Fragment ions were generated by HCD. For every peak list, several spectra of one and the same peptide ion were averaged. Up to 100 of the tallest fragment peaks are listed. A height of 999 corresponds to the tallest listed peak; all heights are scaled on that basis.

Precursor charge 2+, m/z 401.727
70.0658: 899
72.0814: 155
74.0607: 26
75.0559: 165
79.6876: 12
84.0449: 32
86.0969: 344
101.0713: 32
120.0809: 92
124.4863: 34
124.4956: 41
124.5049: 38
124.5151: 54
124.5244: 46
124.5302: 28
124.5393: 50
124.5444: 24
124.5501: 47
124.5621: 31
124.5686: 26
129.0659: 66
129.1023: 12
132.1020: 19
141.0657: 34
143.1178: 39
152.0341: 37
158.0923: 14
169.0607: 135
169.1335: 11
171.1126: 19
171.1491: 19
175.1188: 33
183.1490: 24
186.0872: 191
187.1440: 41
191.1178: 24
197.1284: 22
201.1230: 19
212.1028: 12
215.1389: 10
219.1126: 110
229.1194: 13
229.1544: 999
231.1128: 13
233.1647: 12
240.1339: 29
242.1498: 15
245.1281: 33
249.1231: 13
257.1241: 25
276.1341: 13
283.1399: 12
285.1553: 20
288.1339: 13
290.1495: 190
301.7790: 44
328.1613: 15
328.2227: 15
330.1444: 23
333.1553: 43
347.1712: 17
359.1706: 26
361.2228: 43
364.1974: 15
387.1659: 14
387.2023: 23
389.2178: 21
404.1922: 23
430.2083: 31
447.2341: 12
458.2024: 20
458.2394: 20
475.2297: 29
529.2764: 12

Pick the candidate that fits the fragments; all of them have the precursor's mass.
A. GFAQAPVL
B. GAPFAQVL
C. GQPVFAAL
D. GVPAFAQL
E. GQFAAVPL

E
Matched b and y ion counts: 5 for A, 2 for B, 4 for C, 1 for D and 7 for E.

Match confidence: very high, 99%
Labelled peaks:
| m/z | ion |
|---|---|
| 70.0658 | imm(P) |
| 72.0814 | imm(V) |
| 84.0449 | imm(Q-NH3) |
| 86.0969 | imm(L/I) |
| 101.0713 | imm(Q) |
| 120.0809 | imm(F) |
| 132.1020 | y1 |
| 143.1178 | internal AV-CO |
| 158.0923 | a2 |
| 169.0607 | b2-NH3 |
| 169.1335 | internal VP-CO |
| 171.1126 | internal AV |
| 186.0872 | b2 |
| 191.1178 | internal FA-CO |
| 197.1284 | internal VP |
| 219.1126 | internal FA |
| 229.1544 | y2 |
| 242.1498 | internal AAV |
| 276.1341 | internal QF |
| 290.1495 | internal FAA |
| 328.2227 | y3 |
| 333.1553 | b3 |
| 347.1712 | internal QFA |
| 387.1659 | b4-NH3 |
| 389.2178 | internal FAAV |
| 404.1922 | b4 |
| 447.2341 | a5 |
| 458.2024 | b5-NH3 |
| 475.2297 | b5 |